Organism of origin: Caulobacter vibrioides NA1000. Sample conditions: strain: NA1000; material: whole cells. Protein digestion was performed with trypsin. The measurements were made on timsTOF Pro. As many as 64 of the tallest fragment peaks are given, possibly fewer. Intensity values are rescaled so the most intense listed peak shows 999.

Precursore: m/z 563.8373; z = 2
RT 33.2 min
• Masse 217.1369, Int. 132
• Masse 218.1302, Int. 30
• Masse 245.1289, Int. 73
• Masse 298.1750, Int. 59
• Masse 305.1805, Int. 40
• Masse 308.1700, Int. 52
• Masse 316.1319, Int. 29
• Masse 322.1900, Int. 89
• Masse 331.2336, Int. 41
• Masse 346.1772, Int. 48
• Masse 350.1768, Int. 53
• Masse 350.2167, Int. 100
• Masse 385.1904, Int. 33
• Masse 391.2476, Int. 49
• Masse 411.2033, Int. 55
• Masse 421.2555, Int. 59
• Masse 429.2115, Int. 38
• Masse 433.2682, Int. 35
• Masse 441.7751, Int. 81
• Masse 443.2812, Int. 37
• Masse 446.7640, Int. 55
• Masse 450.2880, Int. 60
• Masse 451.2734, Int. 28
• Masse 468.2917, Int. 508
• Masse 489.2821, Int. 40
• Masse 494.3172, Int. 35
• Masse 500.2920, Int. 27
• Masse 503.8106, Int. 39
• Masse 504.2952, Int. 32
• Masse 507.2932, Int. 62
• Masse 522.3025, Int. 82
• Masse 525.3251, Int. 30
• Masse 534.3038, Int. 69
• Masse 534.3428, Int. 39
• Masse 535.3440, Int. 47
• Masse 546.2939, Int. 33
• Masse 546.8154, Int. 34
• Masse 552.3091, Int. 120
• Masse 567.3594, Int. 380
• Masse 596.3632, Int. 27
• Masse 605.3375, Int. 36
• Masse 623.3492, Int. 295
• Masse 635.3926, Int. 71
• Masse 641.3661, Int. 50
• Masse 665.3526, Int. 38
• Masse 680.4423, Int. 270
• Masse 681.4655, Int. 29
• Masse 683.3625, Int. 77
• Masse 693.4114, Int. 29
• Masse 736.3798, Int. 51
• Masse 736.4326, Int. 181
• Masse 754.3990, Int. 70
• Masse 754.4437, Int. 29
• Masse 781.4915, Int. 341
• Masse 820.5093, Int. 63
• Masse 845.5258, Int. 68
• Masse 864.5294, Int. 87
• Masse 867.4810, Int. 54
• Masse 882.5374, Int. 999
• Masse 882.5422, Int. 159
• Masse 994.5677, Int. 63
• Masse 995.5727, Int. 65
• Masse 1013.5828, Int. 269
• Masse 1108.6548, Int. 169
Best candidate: LMTTLVHALK (99%)
Chemical formula: C51H91N13O13S; Precursor error: +1.8 ppm; Explained intensity: 46%; Backbone bonds with an ion: 8 of 9; Protein: 3-ketoacyl-CoA thiolase (CCNA_00820, A0A0H3C6D4); Taxon: Caulobacter vibrioides; Measured neutral mass: 1125.660 Da
Labelled peaks:
331.23 → y3
468.29 → y4
567.36 → y5
680.44 → y6
781.49 → y7
391.25 → y7++
882.54 → y8
441.78 → y8++
1013.58 → y9
507.29 → y9++
245.13 → b2
346.18 → b3
867.48 → b8
451.27 → y4-NH3
864.53 → y8-H2O
433.27 → y8-NH3++
995.57 → y9-H2O
429.21 → b4-H2O
641.37 → b6-H2O
217.14 → a2
308.17 → int VHA
350.22 → int LVH
421.26 → int LVHA